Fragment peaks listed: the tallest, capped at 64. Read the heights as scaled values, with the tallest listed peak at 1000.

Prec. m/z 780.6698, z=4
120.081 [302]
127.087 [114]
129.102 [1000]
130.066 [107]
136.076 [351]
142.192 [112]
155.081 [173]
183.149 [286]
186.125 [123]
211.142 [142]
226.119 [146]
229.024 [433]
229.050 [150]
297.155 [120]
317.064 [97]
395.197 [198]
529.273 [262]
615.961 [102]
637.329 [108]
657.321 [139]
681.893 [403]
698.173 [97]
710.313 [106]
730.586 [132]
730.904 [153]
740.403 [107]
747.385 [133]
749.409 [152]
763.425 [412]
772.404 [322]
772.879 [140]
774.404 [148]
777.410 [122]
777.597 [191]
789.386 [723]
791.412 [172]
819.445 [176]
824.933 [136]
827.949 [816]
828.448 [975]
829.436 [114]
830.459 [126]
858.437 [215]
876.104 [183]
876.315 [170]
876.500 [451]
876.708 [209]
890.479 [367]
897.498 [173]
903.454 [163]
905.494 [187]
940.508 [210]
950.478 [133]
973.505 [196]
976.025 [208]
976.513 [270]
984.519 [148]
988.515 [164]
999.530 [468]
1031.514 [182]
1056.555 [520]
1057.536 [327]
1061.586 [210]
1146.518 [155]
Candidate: KPGLEARLGAGAAGLYEPGAALGPLPYPERQ
Match confidence: 90%
Mods: none
Monoisotopic mass: 3118.6564 Da
Precursor mass error: -2.0 ppm
Bonds covered: 9 of 30
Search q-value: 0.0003
Organism: Homo sapiens
Precursor neutral mass: 3118.650 Da
Fragment ions:
136.08: Y immonium
226.12: int. PGA
297.16: int. PGAA
395.20: y6++
529.27: y4
681.89: b15++
763.43: b16++
789.39: y6
819.45: b17-NH3++
827.95: b17++
828.45: b17++ 13C
940.51: b20++
976.03: b21++
999.53: y8
1056.56: y9

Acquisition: The sample was prepared from Homo sapiens. Experimental condition: material: frontal cortex; clinical group: Alzheimer's disease. Cleaved with Lys-N. The mass spectrometer used was Orbitrap Eclipse, with HCD as the fragmentation method.